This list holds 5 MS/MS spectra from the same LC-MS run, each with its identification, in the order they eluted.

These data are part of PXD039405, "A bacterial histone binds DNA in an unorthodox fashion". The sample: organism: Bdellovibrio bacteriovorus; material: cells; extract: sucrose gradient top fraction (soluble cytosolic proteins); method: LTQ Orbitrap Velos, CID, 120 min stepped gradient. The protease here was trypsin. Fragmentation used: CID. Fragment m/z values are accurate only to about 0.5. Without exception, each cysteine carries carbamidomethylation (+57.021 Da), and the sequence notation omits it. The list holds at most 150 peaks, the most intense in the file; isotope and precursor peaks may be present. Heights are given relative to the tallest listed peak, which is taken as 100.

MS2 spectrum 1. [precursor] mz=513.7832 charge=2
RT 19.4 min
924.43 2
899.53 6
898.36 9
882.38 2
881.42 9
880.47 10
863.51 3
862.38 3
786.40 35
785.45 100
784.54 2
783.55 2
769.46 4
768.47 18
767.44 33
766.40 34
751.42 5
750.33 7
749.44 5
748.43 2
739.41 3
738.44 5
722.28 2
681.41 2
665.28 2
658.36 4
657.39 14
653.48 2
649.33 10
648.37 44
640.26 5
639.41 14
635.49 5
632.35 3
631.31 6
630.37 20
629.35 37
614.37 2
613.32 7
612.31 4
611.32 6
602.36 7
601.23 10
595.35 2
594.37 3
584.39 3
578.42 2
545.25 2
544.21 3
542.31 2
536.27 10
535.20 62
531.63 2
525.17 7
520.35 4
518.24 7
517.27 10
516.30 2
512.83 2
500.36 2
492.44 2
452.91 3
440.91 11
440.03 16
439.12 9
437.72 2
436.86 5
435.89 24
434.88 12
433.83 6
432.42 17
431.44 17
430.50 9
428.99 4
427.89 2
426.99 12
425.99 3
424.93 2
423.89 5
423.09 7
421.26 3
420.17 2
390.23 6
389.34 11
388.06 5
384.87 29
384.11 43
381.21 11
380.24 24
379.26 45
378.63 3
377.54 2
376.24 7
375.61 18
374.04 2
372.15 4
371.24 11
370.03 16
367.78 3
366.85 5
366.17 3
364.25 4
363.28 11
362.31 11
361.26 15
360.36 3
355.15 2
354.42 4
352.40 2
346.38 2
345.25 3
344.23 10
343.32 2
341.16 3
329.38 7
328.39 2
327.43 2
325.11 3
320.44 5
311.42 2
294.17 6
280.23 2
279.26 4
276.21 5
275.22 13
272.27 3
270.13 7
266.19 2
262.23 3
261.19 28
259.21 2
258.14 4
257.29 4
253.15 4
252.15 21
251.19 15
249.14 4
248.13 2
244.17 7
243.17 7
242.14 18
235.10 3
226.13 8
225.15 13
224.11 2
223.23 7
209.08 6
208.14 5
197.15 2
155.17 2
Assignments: 261.19 y2 +NK; 535.20 y4 +HH; 648.37 y5 +L; 785.45 y6 +H; 242.14 b2 +IQ; 379.26 b3 +H; 629.35 b5 +LH; 766.40 b6 +H; 880.47 b7 +N; 244.17 y2-NH3; 225.15 b2-NH3; 361.26 b3-H2O; 611.32 b5-H2O; 748.43 b6-H2O; 749.44 b6-NH3; 536.27 y4 isotope; 630.37 b5 isotope; 649.33 y5 isotope; 786.40 y6 isotope
Leading candidate: IQHLHHNK
ID confidence: confident
Elemental formula: C45H71N17O11
Precursor error: -0.0 ppm
Protein's organism: Bdellovibrio bacteriovorus
Residues whose order the peaks leave open: I1-Q2

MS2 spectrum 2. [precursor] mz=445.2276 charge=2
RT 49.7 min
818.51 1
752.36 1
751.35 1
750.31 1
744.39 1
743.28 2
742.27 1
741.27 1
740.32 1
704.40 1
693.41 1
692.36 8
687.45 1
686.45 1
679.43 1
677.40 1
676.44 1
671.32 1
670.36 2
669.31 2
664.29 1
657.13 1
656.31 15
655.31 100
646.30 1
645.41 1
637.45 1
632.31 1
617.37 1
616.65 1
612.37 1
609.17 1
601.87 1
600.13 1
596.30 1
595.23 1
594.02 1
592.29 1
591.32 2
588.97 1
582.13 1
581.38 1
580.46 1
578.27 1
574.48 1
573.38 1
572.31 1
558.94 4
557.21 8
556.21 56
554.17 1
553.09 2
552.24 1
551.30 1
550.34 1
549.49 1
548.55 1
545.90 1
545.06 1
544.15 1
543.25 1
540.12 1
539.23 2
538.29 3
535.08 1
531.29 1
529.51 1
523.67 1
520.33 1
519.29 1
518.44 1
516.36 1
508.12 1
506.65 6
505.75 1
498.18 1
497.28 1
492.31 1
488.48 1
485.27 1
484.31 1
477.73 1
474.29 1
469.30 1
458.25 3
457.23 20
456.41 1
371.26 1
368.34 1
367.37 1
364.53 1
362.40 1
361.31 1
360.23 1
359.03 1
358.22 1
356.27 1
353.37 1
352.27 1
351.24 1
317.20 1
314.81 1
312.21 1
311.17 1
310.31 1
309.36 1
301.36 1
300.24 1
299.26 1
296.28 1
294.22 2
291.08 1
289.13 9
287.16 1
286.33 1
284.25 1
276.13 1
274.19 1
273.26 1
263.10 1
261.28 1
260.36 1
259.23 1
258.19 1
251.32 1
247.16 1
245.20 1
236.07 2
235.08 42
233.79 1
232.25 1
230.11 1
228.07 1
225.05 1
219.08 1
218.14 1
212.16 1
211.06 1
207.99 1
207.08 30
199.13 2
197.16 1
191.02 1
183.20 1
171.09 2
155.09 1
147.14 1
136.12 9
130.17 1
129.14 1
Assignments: 457.23 y3 +YM[Oxidation]K; 556.21 y4 +V; 655.31 y5 +V; 235.08 b2 +AY; 743.28 b6; 538.29 y4-H2O; 207.08 a2; 136.12 imm(Y); 458.25 y3 isotope; 557.21 y4 isotope; 656.31 y5 isotope; 744.39 b6 isotope
Leading candidate: AYVVYM[Oxidation]K
ID confidence: confident
Elemental formula: C42H64N8O11S
Precursor error: -1.0 ppm
Residues whose order the peaks leave open: A1-Y2, Y5-M6

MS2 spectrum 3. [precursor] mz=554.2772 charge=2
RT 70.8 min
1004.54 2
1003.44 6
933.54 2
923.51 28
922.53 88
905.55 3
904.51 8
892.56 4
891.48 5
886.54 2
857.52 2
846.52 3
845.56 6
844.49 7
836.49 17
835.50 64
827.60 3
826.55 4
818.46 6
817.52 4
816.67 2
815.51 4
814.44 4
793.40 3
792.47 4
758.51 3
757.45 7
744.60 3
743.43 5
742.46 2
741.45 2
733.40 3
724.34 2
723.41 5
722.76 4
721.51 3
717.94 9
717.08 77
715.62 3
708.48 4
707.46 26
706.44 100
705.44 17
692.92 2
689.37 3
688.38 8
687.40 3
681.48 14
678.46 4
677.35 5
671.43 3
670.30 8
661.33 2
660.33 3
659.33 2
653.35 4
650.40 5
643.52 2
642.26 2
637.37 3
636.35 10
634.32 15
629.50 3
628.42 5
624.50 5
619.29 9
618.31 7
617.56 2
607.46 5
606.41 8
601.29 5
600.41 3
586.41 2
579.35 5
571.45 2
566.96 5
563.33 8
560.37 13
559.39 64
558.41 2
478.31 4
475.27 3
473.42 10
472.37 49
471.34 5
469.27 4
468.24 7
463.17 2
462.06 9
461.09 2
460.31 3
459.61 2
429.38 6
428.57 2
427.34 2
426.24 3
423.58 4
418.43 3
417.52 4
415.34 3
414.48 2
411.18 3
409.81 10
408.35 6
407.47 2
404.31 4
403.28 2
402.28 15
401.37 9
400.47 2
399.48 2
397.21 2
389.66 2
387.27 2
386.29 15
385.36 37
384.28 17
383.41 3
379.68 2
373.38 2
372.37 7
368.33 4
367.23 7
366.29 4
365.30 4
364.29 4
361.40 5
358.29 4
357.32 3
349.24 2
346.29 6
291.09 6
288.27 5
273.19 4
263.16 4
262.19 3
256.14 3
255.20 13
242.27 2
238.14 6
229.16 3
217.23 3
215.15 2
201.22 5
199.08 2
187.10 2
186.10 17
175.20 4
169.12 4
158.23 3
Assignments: 175.20 y1 +R; 288.27 y2 +L; 385.36 y3 +P; 472.37 y4 +S; 559.39 y5 +S; 706.44 y6 +F; 835.50 y7 +E; 922.53 y8 +S; 462.06 y8 2+; 186.10 b2 +NA; 273.19 b3 +S; 402.28 b4 +E; 636.35 b6 +FS; 723.41 b7 +S; 933.54 b9 +PL; 817.52 y7-H2O; 904.51 y8-H2O; 169.12 b2-NH3; 255.20 b3-H2O; 384.28 b4-H2O; 618.31 b6-H2O; 619.29 b6-NH3; 705.44 b7-H2O; 403.28 b4 isotope; 473.42 y4 isotope; 560.37 y5 isotope; 637.37 b6 isotope; 707.46 y6 isotope; 724.34 b7 isotope; 836.49 y7 isotope; 923.51 y8 isotope
Leading candidate: NASEFSSPLR
ID confidence: confident
Elemental formula: C47H74N14O17
Precursor error: +3.8 ppm
Protein's organism: Bdellovibrio bacteriovorus
Residues whose order the peaks leave open: N1-A2

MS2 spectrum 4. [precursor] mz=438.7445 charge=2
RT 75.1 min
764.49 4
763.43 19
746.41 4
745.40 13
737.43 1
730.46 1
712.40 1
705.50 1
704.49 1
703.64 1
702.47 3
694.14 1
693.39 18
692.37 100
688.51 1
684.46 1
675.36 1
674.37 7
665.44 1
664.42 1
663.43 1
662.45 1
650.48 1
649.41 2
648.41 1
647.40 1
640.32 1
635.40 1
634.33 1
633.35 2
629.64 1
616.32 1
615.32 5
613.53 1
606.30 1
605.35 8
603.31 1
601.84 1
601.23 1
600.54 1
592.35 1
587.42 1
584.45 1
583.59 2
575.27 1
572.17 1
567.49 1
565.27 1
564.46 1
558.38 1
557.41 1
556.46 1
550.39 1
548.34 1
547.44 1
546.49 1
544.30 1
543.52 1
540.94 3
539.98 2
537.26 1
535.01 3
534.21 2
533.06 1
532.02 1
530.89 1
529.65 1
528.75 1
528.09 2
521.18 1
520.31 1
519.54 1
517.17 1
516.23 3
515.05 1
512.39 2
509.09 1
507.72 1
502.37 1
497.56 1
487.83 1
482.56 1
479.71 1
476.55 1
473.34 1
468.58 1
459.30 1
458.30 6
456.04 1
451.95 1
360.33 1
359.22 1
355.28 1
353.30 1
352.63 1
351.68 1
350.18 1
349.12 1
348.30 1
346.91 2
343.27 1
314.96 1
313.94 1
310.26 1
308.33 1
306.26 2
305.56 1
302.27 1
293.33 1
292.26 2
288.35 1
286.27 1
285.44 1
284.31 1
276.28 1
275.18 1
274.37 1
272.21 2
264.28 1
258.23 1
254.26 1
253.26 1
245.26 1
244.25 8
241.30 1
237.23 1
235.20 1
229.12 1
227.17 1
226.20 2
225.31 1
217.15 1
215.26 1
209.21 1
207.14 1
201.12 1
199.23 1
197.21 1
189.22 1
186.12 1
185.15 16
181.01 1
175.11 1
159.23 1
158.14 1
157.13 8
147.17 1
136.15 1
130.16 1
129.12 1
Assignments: 458.30 y4; 605.35 y5 +F; 692.37 y6 +S; 346.91 y6 2+; 763.43 y7 +A; 185.15 b2 +IA; 272.21 b3 +S; 674.37 y6-H2O; 745.40 y7-H2O; 516.23 b5-H2O; 615.32 b6-H2O; 157.13 a2; 702.47 a7; 244.25 y2 or a3; 459.30 y4 isotope; 517.17 b5-H2O isotope; 606.30 y5 isotope; 616.32 b6-H2O isotope; 675.36 y6-H2O isotope; 693.39 y6 isotope; 764.49 y7 isotope
Leading candidate: IASFDVPK
ID confidence: confident
Elemental formula: C41H65N9O12
Precursor error: -0.9 ppm
Protein's organism: Bdellovibrio bacteriovorus
Residues whose order the peaks leave open: D5-K8

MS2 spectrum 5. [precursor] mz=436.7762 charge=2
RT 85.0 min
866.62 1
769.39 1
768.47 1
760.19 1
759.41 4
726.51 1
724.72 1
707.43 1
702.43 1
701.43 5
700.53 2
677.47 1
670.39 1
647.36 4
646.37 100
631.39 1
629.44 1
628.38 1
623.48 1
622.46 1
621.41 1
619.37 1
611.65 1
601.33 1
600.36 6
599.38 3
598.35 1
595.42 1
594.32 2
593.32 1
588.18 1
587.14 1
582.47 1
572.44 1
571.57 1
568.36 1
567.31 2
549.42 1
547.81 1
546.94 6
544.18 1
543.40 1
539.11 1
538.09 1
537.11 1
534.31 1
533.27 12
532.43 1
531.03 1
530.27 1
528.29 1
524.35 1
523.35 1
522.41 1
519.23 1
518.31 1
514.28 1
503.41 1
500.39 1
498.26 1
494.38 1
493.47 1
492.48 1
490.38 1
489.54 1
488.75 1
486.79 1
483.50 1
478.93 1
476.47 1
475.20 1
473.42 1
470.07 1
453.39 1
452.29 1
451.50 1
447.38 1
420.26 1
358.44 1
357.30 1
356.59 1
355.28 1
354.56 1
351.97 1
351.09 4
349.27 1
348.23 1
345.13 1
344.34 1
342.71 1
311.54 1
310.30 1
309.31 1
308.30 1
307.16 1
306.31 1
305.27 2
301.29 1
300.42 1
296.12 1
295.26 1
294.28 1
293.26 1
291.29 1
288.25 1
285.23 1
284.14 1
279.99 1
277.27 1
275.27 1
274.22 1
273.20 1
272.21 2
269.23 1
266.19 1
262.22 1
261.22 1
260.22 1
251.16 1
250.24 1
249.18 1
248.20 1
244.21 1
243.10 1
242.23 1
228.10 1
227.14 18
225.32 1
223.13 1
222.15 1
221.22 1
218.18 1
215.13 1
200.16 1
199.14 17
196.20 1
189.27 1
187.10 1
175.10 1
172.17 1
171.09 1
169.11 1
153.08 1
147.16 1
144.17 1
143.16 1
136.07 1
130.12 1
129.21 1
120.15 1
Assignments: 533.27 y5; 646.37 y6 +L; 759.41 y7 +I; 227.14 b2 +II; 199.14 a2; 534.31 y5 isotope; 647.36 y6 isotope
Leading candidate: IILLDSAK
ID confidence: probable
Elemental formula: C40H73N9O12
Precursor error: -0.0 ppm
Residues whose order the peaks leave open: L4-K8